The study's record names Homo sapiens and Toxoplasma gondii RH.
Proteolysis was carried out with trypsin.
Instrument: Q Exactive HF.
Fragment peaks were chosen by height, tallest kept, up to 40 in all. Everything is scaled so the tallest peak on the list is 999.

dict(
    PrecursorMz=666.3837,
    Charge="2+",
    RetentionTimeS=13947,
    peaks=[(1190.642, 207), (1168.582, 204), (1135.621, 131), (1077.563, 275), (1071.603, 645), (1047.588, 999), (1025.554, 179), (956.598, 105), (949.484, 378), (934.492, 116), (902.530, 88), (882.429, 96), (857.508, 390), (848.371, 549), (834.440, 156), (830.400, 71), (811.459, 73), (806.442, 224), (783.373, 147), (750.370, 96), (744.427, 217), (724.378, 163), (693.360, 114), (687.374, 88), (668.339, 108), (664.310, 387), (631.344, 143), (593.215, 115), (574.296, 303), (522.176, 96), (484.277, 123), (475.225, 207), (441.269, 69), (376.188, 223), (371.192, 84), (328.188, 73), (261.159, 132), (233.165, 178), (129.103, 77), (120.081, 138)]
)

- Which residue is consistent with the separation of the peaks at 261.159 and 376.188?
  Subtraction gives 115.029, which matches the residue mass of aspartate (D) (115.027).

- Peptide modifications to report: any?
  The answer is no.

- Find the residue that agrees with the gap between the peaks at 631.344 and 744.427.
  The difference is 113.083, which corresponds to leucine or isoleucine (L/I), residue mass 113.084.

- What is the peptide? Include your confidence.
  {"FLDVLLEQLKN": "99%"}

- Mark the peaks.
    120.08 immonium F
  233.17 a2
  261.16 b2
  328.19 int. LDV
  371.19 int. LEQ
  376.19 b3
  441.27 int. LDVL
  484.28 int. LLEQ
  631.34 y5
  744.43 y6
  857.51 y7
  1071.60 b9

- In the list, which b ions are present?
  b2, b3 and b9.

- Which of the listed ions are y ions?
  y5, y6 and y7.

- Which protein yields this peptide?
  PUB domain-containing protein (BN1205_052770, B9QHD0, Toxoplasma gondii), residues 345 to 355.

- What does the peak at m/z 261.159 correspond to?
  The peak at m/z 261.159 is the ion b2, which here means the first 2 residues (FL), charge 1+.